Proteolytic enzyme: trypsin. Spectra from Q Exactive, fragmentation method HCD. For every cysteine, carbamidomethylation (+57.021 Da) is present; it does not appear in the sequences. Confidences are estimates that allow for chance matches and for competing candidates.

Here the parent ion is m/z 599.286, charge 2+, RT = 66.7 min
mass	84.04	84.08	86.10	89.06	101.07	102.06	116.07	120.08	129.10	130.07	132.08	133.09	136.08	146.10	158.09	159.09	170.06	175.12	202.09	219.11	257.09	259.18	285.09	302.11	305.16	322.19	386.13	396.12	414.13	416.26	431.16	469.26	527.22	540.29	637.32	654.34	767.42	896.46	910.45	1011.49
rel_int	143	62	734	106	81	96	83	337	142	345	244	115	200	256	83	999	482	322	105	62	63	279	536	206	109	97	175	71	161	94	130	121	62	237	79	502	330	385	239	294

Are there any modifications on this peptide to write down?
No, none to report.

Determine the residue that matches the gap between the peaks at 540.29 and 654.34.
A residue mass of 114.04, that of asparagine (N), matches the observed gap of 114.05.

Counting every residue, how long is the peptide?
The peptide has 9 residues.

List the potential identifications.
WDELNAFFR
Certainty: 99%

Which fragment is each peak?
84.04 immonium E-H2O, 86.10 immonium L/I, 102.06 immonium E, 120.08 immonium F, 158.09 y1-NH3, 159.09 immonium W, 175.12 y1, 219.11 internal AF, 302.11 b2, 305.16 y2-NH3, 322.19 y2, 431.16 b3, 469.26 y3, 540.29 y4, 637.32 y5-NH3, 654.34 y5, 767.42 y6, 896.46 y7, 1011.49 y8

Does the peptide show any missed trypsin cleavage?
The peptide contains none.